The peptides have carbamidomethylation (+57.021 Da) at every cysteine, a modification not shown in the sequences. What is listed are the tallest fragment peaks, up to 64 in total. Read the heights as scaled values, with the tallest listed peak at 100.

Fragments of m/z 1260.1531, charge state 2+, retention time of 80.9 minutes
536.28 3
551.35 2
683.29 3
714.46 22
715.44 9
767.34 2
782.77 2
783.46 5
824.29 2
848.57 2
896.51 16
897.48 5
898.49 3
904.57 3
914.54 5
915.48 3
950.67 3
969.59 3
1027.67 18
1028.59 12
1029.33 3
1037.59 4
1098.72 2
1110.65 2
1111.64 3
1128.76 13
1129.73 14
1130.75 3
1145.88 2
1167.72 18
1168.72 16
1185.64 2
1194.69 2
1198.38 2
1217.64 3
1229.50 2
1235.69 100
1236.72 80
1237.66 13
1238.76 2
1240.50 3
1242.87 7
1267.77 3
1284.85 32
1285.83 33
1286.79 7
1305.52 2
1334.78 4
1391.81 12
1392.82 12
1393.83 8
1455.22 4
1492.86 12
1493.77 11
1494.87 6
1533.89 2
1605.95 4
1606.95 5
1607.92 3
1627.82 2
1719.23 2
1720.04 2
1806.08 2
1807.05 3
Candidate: [Gln->pyro-Glu]-QLVINYSLLTGVPTSDNEGQLFK [very strong]
Modifications: cyclisation to pyroglutamate on the N-terminus
Chemical formula: C114H179N27O37
Precursor error: -1.5 ppm
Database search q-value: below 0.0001
Residues the ladder does not order: Q1-V3, I4-N5, S7-L8, P13-T14, D16-K23
Explained peaks:
- 551.35: b5
- 714.46: b6
- 715.44: b6 M+1
- 783.46: b7-H2O
- 896.51: b8-H2O
- 914.54: b8
- 915.48: b8 M+1
- 950.67: y8
- 1027.67: b9
- 1028.59: b9 M+1
- 1037.59: y9
- 1098.72: y20++
- 1110.65: b10-H2O
- 1111.64: b10-NH3
- 1128.76: b10
- 1167.72: b11-H2O
- 1217.64: y11-H2O
- 1235.69: y11
- 1236.72: y11 M+1
- 1267.77: b12-NH3
- 1284.85: b12
- 1334.78: y12
- 1391.81: y13
- 1392.82: y13 M+1
- 1492.86: y14
- 1493.77: y14 M+1
- 1605.95: y15
- 1606.95: y15 M+1
- 1806.08: y17

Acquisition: Sample: Cutibacterium granulosum DSM 20700. The digest was prepared with trypsin. Which instrument and fragmentation? Orbitrap Fusion Lumos and CID. Low-resolution MS/MS; allow 0.5 m/z on fragment masses.